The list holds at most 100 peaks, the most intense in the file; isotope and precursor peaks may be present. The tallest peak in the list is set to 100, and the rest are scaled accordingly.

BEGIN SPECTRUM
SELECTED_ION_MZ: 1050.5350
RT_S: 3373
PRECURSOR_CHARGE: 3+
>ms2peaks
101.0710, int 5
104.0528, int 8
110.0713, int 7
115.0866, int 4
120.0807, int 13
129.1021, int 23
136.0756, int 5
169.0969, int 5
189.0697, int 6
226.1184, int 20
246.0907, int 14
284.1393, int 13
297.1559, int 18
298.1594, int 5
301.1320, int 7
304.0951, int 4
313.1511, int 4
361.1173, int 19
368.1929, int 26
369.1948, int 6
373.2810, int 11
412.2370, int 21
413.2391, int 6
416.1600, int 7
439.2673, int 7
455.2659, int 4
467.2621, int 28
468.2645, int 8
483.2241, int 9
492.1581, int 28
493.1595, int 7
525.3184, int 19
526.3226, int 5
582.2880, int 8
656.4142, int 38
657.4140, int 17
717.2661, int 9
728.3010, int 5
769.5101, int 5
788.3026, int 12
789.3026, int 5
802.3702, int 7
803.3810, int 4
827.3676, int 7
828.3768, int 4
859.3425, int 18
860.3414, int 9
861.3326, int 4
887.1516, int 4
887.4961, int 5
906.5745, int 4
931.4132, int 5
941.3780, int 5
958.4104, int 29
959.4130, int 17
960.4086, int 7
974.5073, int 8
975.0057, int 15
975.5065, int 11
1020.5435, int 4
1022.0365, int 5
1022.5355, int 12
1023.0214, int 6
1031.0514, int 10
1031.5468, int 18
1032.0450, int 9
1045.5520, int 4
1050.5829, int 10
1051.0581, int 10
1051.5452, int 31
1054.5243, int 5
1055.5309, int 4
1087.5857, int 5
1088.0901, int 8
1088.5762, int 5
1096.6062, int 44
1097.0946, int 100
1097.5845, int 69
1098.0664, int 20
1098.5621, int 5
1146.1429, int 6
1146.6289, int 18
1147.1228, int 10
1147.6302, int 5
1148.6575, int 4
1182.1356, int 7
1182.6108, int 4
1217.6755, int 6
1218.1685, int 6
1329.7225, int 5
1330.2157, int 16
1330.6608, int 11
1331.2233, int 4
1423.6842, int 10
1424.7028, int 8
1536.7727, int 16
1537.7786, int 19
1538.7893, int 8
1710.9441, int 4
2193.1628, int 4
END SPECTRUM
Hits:
* MGGMDPQAAVPGGTGLGFDELLEHIPWKIL: 0.90
Modifications: none | Chemical formula: C143H221N35O41S2 | Precursor mass error: +3.4 ppm | Intensity explained: 43% | Backbone bonds with an ion: 10 of 29 | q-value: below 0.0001 | Protein: Enolase C-terminal domain-containing protein (Amuc_1816, B2UN23) | Taxon: Akkermansia muciniphila
Peak identities:
ion	m/z
Imm-Q	101.0710
Imm-M	104.0528
Imm-H	110.0713
Imm-F	120.0807
b2	189.0697
b3	246.0907
internal-PQA	297.1559
internal-PQA isotope	298.1594
internal-GMD	304.0951
internal-PGGT	313.1511
internal-GGMD	361.1173
internal-PQAA	368.1929
internal-PQAA isotope	369.1948
y3	373.2810
internal-PWK	412.2370
internal-PWK isotope	413.2391
internal-PQAAV	467.2621
internal-PQAAV isotope	468.2645
b5	492.1581
b5 isotope	493.1595
internal-IPWK	525.3184
internal-IPWK isotope	526.3226
y5	656.4142
y5 isotope	657.4140
b7	717.2661
y6	769.5101
b8	788.3026
b8 isotope	789.3026
b9	859.3425
b9 isotope	860.3414
b10-NH3	941.3780
b10	958.4104
b10 isotope	959.4130
b10 2nd isotope	960.4086
y20-H2O^2	1087.5857
y20-NH3^2	1088.0901
y20^2	1096.6062
y21^2	1146.1429
y25^2	1329.7225

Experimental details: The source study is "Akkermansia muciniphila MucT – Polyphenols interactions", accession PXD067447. The specimen is from Akkermansia muciniphila ATCC BAA-835. Sample conditions: strain: MucT (ATCC BAA-835); material: cells; medium: basal medium; treatment: vehicle control; time: 21 h. Protease for the digest: trypsin. Data were collected with HCD fragmentation on Orbitrap Exploris 480.